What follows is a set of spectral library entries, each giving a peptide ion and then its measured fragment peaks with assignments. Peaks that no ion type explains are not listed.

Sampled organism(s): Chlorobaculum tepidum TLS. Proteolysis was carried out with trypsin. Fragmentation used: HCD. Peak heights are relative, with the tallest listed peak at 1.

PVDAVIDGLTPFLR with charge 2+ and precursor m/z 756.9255
- 181.097	0.02 internal-TP-H2O
- 185.164	0.02 internal-VI-CO
- 187.071	0.03 internal-DA
- 187.144	0.02 internal-LT-CO
- 197.128	0.20 b2
- 199.108	0.03 internal-TP
- 213.160	0.02 internal-VI
- 215.102	0.02 internal-VD
- 215.139	0.02 internal-LT
- 217.133	0.03 internal-PF-CO
- 229.118	0.02 internal-ID
- 245.128	0.05 internal-PF
- 271.177	0.02 y2-NH3
- 286.140	0.12 internal-VDA
- 288.203	0.03 y2
- 312.155	0.58 b3
- 355.198	0.11 a4
- 358.213	0.02 internal-PFL
- 383.193	0.72 b4
- 399.224	0.02 internal-DAVI
- 454.266	0.15 a5
- 482.261	0.23 b5
- 515.298	0.10 y4-NH3
- 532.324	0.17 y4
- 567.349	0.02 a6
- 595.344	0.03 b6
- 616.345	0.02 y5-NH3
- 633.372	0.10 y5
- 710.371	0.03 b7
- 746.455	0.06 y6
- 803.477	0.75 y7
- 900.494	0.02 y8-H2O
- 901.479	0.02 y8-NH3
- 918.503	0.60 y8
- 1013.576	0.02 y9-H2O
- 1031.588	1.00 y9
- 1130.656	0.33 y10
- 1201.695	0.23 y11
- 1298.705	0.02 y12-H2O
- 1316.720	0.57 y12
- 1415.788	0.09 y13
Confidence: 99%